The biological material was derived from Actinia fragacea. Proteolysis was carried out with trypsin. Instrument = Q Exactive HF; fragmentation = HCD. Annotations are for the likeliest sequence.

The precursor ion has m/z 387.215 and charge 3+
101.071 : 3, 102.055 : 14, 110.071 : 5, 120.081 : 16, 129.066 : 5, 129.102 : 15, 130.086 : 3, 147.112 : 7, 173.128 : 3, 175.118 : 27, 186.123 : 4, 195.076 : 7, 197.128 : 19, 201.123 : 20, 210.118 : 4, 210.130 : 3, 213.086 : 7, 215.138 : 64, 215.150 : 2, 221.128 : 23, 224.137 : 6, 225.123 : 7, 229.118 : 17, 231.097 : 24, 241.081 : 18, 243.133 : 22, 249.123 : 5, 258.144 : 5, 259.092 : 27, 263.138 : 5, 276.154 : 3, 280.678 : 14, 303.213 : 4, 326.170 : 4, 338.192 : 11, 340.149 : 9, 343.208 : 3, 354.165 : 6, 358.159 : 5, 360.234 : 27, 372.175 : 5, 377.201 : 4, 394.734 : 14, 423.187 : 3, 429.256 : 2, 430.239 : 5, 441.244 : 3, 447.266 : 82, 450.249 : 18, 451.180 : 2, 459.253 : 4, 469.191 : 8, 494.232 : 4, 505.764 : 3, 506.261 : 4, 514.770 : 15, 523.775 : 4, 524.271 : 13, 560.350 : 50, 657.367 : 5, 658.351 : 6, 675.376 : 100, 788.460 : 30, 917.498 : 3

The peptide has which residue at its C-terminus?
R, arginine.

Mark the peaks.
- 175.12: y1 +R
- 675.38: y6
- 338.19: y6(2+)
- 788.46: y7 +L
- 394.73: y7(2+)
- 917.50: y8 +E
- 459.25: y8(2+)
- 523.78: y9(2+) +E
- 243.13: b2 +IE
- 372.18: b3 +E
- 657.37: y6-18
- 658.35: y6-17
- 450.25: y8-18(2+)
- 514.77: y9-18(2+)
- 225.12: b2-18
- 354.17: b3-18
- 215.14: a2
- 101.07: immonium Q
- 102.06: immonium E

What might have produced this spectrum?
IEELSSQVVR (confident)

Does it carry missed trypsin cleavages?
No.

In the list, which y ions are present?
y1, y6, y7, y8 and y9.

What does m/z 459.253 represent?
You are looking at y8(2+) at m/z 459.253, which corresponds to the last 8 residues (ELSSQVVR), charge 2+.

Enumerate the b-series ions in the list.
b2 and b3.